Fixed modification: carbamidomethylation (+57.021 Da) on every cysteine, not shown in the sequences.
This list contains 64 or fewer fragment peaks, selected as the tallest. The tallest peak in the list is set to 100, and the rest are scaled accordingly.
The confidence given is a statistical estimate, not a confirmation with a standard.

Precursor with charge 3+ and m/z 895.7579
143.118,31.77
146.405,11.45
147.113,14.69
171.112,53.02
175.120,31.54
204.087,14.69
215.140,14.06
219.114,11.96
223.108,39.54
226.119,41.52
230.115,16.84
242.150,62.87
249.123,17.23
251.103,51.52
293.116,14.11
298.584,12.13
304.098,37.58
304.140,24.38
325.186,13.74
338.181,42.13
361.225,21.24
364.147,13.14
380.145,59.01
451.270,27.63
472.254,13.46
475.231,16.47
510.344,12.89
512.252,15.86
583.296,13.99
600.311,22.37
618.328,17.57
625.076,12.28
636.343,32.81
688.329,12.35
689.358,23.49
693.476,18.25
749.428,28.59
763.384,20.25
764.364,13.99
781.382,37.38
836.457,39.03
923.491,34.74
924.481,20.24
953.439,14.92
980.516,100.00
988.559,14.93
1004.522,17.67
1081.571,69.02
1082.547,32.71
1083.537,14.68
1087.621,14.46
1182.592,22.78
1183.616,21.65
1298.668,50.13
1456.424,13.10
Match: AVAFTQYPQYSCSTTGSSLNAIYR
Est. probability: 99%
Chemical formula: C118H177N31O39S
Calculated mass: 2684.2541 Da
Mass error: -0.8 ppm
Bonds covered: 14 of 23
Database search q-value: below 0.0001
Protein: Ferrochelatase, mitochondrial (FECH, P22600)
Protein's organism: Bos taurus
Measured neutral mass: 2684.252 Da
Stretches of unproven order: A1-V2, F4-Q6, P8-S13, N20-A21
Matched peaks:
175.120	y1
338.181	y2
451.270	y3
636.343	y5
749.428	y6
836.457	y7
923.491	y8
980.516	y9
1081.571	y10
1182.592	y11
171.112	b2
242.150	b3
618.328	b6
781.382	b7
583.296	y11-NH3 2+
472.254	b5-H2O
600.311	b6-H2O
763.384	b7-H2O
764.364	b7-NH3
143.118	a2
219.114	AF internal
223.108	YS-CO internal
226.119	PQ internal
230.115	TQ internal
249.123	FT internal
251.103	YS internal

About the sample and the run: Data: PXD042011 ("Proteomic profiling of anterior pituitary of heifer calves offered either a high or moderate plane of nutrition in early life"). In terms of species, the sample is from Bos taurus. Conditions of this sample: material: anterior pituitary; time: 21 weeks of age. Protease for the digest: trypsin. MS2 spectra: HCD, acquired on Q Exactive HF.